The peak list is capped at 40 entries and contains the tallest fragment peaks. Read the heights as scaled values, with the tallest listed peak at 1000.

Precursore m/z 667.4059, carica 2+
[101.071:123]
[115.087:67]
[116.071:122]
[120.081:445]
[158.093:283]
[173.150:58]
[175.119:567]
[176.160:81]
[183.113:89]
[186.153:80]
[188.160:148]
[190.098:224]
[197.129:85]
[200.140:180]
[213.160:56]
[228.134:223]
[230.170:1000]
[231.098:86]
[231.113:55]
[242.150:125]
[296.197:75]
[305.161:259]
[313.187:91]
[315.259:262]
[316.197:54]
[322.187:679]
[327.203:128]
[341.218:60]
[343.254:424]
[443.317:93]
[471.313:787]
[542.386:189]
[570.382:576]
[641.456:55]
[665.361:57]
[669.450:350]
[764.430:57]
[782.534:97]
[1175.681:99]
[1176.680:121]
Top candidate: [TMT6plex]-LQVVLTEFR
Confidence: 0.99
Lower-ranked matches: none
Modified residues: a TMT 6/10/11-plex tag on the N-terminus | Calculated mass: 1332.7968 Da | Precursor mass error: +0.3 ppm | Intensity explained: 81% | Residues whose order the peaks leave open: T6-E7
Fragment matches: 175.119 = y1+ +R, 322.187 = y2+ +F, 665.361 = y5+ +LTE, 764.430 = y6+ +V, 343.254 = b1+ +[TMT6plex]-L, 471.313 = b2+ +Q, 570.382 = b3+ +V, 669.450 = b4+ +V, 782.534 = b5+ +L, 158.093 = y1-NH3+, 305.161 = y2-NH3+, 315.259 = a1+, 443.317 = a2+, 542.386 = a3+, 641.456 = a4+, 200.140 = internal QV-CO, 213.160 = internal VL, 228.134 = internal QV, 231.098 = internal TE, 327.203 = internal QVV, 101.071 = immonium Q, 120.081 = immonium F, 230.170 = tag ion

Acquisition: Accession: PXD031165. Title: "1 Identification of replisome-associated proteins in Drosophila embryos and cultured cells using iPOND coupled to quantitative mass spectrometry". Material from Drosophila melanogaster was analysed. iPOND (isolation of proteins on nascent DNA) coupled to TMT quantitative proteomics was used to identify replication fork-associated proteins in post-MZT Drosophila embryos and cultured S2 cells. EdU pulse-labelled samples were compared with thymidine chase controls across biological replicates multiplexed in one TMT experiment per system. Sample details: material: whole embryos; time: 3-5 h after egg laying (post-MZT); extract: iPOND streptavidin pull-down of EdU-labelled nascent chromatin; multiplexed conditions: EdU pulse and thymidine chase replicates. The digesting enzyme was trypsin. Precursors were fragmented using HCD.